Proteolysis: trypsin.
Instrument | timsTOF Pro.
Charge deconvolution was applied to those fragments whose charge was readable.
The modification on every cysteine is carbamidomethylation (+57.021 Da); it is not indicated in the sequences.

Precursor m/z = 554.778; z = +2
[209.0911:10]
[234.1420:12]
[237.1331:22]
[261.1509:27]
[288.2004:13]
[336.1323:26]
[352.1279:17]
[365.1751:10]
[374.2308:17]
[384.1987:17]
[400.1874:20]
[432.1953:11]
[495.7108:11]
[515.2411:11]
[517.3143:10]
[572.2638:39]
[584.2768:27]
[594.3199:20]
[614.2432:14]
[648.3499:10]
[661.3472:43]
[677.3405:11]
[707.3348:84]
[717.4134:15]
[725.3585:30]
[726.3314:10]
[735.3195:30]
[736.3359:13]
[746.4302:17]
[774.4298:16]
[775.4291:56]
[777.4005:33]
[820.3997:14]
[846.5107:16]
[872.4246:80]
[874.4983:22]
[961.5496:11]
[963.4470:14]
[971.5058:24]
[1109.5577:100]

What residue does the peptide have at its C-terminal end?
The residue is lysine (K).

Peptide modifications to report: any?
No modification to report.

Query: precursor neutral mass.
1107.541 Da = 2 × (m/z − 1.00728).

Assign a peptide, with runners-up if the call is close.
HVFMGYLNK [almost certain]

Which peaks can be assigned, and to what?
872.4246 [y7], 572.2638 [b5], 725.3585 [y6], 735.3195 [b6], 261.1509 [y2], 336.1323 [internal FMG], 971.5058 [y8], 237.1331 [b2], 594.3199 [y5], 352.1279 [internal MGY], 384.1987 [b3], 374.2308 [y3], 515.2411 [b4]

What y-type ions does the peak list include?
y2, y3, y5, y6, y7 and y8.

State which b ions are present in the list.
b2, b3, b4, b5 and b6.

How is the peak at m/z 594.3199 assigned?
At m/z 594.3199: y5, corresponding to the last 5 residues (GYLNK), charge 1+.